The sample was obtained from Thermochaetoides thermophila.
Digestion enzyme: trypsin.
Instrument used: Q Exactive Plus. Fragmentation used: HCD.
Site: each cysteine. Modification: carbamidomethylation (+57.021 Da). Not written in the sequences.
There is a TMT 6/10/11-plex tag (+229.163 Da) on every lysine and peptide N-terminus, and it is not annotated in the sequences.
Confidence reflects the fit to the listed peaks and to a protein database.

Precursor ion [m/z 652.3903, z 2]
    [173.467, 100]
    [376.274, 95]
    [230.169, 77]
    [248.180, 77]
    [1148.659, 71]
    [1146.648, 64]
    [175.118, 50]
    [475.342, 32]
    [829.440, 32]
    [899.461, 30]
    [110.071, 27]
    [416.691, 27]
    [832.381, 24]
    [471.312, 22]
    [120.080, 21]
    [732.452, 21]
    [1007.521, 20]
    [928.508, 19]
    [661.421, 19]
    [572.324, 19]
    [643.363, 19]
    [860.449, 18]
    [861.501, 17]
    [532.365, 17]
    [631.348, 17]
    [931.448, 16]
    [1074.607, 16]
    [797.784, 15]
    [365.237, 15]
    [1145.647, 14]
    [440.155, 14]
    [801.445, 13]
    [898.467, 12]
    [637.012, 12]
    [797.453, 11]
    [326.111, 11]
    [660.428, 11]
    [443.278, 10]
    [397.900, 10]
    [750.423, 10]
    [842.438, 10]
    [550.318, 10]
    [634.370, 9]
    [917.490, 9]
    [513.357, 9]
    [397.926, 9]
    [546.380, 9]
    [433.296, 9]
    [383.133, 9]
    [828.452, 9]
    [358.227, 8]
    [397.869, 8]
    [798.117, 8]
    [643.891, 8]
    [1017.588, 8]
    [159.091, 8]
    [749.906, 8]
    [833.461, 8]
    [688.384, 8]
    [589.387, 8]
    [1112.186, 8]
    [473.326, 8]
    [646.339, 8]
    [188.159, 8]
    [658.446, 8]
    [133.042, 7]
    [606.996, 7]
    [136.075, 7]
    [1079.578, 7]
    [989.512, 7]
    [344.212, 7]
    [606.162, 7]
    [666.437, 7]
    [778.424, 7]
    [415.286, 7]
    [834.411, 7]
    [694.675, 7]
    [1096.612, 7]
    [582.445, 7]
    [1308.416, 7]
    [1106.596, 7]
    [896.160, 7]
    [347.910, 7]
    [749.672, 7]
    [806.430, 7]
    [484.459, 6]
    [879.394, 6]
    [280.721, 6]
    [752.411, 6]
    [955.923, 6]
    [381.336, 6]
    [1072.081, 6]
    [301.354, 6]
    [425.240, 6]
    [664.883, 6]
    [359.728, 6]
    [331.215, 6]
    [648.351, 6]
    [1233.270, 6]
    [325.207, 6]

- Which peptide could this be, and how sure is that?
  * GGVEAWVK: 99%

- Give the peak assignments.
  y1 = 376.274; whole tag = 230.169; y2 = 475.342; b6 = 829.440; y4 = 732.452; b7 = 928.508; y3 = 661.421; b4 = 572.324; b5 = 643.363; y5 = 861.501; a6 = 801.445; b3 = 443.278; y7 = 1017.588; immonium W = 159.091; b2 = 344.212; a3 = 415.286

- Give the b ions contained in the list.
  b2, b3, b4, b5, b6 and b7.